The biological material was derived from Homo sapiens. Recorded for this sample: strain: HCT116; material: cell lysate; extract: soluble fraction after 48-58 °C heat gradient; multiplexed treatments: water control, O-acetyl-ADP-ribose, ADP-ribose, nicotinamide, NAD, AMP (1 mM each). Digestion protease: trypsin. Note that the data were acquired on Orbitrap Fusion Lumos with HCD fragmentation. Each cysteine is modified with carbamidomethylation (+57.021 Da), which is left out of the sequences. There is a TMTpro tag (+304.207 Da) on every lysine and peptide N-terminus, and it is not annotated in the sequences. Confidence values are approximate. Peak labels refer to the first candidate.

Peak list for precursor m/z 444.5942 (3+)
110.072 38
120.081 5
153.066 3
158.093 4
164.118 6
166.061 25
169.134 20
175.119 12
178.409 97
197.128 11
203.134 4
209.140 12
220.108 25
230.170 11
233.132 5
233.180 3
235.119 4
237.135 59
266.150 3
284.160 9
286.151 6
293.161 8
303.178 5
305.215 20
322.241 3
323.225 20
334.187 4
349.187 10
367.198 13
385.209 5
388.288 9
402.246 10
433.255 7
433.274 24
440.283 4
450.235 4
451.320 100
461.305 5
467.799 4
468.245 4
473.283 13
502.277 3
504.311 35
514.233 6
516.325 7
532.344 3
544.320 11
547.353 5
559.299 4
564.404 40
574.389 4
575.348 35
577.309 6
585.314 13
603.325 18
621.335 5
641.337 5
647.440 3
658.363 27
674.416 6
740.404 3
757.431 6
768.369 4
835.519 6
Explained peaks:
158.093 y1-NH3
175.119 y1
286.151 y2-NH3
303.178 y2
305.215 intact tag
402.246 y3
433.274 b1
473.283 y4
504.311 b2
544.320 y5
547.353 a3
575.348 b3
641.337 y6-NH3
658.363 y6
674.416 b4
740.404 y7-NH3
757.431 y7
First choice: QAAVNAAVQR
Match probability: 99%
Theoretical neutral mass: 1330.7642 Da
Precursor mass error: -2.6 ppm
Intensity explained: 26%
Backbone bonds with an ion: 9 of 9
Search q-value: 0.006
Source protein: Adenomatous polyposis coli protein (APC, P25054)
Protein positions: 1469-1478
Neutral mass: 1330.761 Da
Order not fixed by the main ion series: none